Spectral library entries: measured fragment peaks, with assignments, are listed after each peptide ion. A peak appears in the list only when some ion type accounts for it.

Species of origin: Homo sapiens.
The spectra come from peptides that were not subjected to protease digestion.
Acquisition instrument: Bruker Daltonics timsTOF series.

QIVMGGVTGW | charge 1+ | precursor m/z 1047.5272
<341.214, 25> b3
<345.160, 8> internal VMGG
<363.155, 8> y3
<472.246, 11> b4
<512.248, 28> b5-NH3
<529.279, 17> b5
<530.273, 9> b5 isotope
<569.271, 47> b6-NH3
<576.271, 49> y6
<586.298, 57> b6
<657.365, 52> a7
<667.354, 5> b7-H2O
<668.339, 24> b7-NH3
<685.363, 100> b7
<689.304, 8> y7-H2O
<707.314, 78> y7
<768.405, 11> b8-H2O
<769.385, 27> b8-NH3
<786.415, 63> b8
<806.383, 58> y8
<825.429, 6> b9-H2O
<826.408, 12> b9-NH3
<843.434, 36> b9
<1029.517, 90> precursor-H2O
Certainty: 99%

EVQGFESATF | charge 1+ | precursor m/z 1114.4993
<357.165, 18> b3
<462.192, 68> internal QGFE
<533.267, 25> a5
<536.231, 13> y5-H2O
<543.246, 58> b5-H2O
<554.246, 39> y5
<561.255, 52> b5
<662.312, 34> a6
<672.298, 33> b6-H2O
<690.307, 75> b6
<691.299, 32> b6 isotope
<701.306, 46> y6
<740.316, 43> y7-H2O
<749.337, 41> a7
<759.326, 74> b7-H2O
<777.326, 61> b7
<820.363, 64> a8
<830.361, 100> b8-H2O
<848.371, 84> b8
<886.391, 68> y8
<931.406, 25> b9-H2O
<932.404, 53> b9-NH3
<949.413, 97> b9
<1096.495, 78> precursor-H2O
Certainty: 99%